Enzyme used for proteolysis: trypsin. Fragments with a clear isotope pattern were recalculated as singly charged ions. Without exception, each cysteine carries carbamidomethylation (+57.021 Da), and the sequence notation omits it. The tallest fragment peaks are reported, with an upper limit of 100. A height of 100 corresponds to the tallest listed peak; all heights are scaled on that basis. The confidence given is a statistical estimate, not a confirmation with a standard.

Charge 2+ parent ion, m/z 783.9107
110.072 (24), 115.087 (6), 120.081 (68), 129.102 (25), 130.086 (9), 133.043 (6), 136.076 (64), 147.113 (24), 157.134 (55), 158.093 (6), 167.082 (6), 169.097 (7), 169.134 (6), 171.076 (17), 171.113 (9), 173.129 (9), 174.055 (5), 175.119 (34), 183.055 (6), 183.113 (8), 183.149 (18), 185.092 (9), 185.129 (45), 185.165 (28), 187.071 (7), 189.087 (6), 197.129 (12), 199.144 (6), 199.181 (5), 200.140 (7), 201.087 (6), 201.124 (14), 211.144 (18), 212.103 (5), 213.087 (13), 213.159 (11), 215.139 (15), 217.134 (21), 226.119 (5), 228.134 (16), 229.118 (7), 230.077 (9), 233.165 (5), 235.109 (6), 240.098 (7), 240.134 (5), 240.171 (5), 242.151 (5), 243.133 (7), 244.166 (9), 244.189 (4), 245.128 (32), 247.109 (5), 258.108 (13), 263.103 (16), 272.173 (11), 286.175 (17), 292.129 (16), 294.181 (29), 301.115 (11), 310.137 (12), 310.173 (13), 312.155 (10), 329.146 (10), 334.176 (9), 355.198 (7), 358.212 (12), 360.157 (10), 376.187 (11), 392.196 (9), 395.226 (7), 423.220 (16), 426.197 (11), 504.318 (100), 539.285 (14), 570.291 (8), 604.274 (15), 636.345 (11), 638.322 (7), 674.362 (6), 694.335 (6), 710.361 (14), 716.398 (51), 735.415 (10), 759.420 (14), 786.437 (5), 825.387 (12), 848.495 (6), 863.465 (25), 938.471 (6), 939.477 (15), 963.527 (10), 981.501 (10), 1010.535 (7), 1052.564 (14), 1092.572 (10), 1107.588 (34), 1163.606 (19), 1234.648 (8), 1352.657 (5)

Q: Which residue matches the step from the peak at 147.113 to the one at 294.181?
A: The peaks are 147.068 apart, matching phenylalanine (F) with residue mass 147.068.

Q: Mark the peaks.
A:
147.113	y1 +K
294.181	y2 +F
504.318	y4 +PL
716.398	y6 +PD
863.465	y7 +F
1010.535	y8 +F
1107.588	y9 +P
185.129	b2 +AL
286.175	b3 +T
129.102	y1-18
130.086	y1-17
355.198	b4-18
539.285	b6-18
157.134	a2
310.137	internal PDP
358.212	internal PLF
360.157	internal FPD
392.196	internal PFF
570.291	internal PDPLF
604.274	internal PFFPD
120.081	F immonium

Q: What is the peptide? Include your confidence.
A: ALTSSPFFPDPLFK
How sure: 0.99

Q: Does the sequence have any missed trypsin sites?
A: No missed cleavages.